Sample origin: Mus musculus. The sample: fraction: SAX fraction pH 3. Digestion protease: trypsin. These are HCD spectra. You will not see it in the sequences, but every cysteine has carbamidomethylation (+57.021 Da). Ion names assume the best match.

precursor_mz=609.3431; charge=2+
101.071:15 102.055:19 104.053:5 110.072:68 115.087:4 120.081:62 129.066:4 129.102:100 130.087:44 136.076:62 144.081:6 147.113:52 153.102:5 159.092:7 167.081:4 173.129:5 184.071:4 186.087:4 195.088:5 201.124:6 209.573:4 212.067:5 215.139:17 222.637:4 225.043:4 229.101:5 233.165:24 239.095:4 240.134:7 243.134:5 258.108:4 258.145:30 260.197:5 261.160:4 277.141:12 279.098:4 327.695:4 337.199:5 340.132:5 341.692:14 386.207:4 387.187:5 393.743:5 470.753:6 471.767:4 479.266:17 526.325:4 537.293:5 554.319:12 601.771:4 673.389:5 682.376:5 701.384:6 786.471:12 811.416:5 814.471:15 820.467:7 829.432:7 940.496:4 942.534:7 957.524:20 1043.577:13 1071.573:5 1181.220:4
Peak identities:
y1: 147.113
y6: 820.467
y7: 957.524
y7++: 479.266
b2: 261.160
b4: 554.319
b5: 701.384
b6: 814.471
b7: 942.534
b7++: 471.767
b8: 1071.573
y1-H2O: 129.102
y1-NH3: 130.087
y2-H2O: 258.145
y3-H2O: 386.207
y3-NH3: 387.187
y7-NH3: 940.496
y7-NH3++: 470.753
b4-NH3: 537.293
a2: 233.165
a4: 526.325
a5: 673.389
a6: 786.471
a8: 1043.577
int. QE: 258.108
imm(Q): 101.071
imm(E): 102.055
imm(H): 110.072
imm(F): 120.081
Proposed sequence: LFHRFLQEK
Confidence in the match: 0.99
Chemical formula: C58H88N16O13
Calculated monoisotopic mass: 1216.6717 Da
Precursor error: -0.0 ppm
Share of listed intensity explained: 69%
Cleavages seen: 7 of 8
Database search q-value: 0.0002
Precursor neutral mass: 1216.672 Da
Stretches of unproven order: L1-F2